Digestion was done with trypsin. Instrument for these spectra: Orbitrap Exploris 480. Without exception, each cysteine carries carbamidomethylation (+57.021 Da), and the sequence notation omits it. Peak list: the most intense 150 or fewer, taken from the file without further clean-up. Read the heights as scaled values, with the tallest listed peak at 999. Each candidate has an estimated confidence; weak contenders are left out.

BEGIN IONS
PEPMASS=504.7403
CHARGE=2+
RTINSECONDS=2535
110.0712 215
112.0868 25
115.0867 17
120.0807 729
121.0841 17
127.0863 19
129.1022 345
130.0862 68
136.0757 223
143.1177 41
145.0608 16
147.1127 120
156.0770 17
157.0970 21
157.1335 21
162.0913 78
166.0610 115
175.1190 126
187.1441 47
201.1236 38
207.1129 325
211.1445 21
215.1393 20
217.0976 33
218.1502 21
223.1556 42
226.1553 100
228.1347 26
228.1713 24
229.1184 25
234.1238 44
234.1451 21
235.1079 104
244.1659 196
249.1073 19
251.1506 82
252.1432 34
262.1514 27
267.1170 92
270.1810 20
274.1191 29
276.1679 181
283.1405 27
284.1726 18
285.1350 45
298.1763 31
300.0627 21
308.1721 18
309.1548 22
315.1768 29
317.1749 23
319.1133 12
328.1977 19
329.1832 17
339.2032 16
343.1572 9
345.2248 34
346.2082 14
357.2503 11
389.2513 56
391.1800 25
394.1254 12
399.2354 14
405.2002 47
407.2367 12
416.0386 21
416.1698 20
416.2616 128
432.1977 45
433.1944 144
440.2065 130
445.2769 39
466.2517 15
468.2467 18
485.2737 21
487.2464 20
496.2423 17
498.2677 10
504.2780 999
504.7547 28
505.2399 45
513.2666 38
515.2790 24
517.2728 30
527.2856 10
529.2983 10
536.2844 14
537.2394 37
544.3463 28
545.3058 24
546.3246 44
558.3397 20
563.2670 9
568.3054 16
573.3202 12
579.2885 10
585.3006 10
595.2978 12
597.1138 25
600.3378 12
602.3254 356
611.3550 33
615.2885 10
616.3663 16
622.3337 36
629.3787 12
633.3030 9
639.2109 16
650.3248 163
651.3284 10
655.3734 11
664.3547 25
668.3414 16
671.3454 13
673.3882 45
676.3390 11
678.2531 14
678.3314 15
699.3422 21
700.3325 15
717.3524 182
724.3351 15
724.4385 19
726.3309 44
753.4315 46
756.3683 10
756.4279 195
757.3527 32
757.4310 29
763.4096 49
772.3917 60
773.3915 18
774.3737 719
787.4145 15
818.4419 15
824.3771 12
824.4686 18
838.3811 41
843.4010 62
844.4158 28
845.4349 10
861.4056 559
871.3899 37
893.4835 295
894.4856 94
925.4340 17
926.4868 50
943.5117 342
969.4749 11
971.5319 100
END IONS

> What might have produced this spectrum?
FSGN(+0.98)GEAGLR
Confidence in the match: very strong
Other possibilities: nothing close

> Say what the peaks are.
y1 = 175.1190 | y3 = 345.2248 | y4 = 416.2616 | y5 = 545.3058 | y6 = 602.3254 | y7 = 717.3524 | y8 = 774.3737 | y9 = 861.4056 | b2 = 235.1079 | y3-NH3 = 328.1977 | y4-NH3 = 399.2354 | y6-NH3 = 585.3006 | y7-H2O = 699.3422 | y7-NH3 = 700.3325 | y8-H2O = 756.3683 | y8-NH3 = 757.3527 | y9-H2O = 843.4010 | b2-H2O = 217.0976 | b3-H2O = 274.1191 | a2 = 207.1129 | internal SG = 145.0608 | imm. R-NH3 = 112.0868 | imm. F = 120.0807 | imm. F isotope = 121.0841

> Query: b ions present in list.
b2.

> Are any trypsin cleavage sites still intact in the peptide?
No site was missed.

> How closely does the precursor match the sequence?
m/z (calc) = 504.7409; error = -1.2 ppm.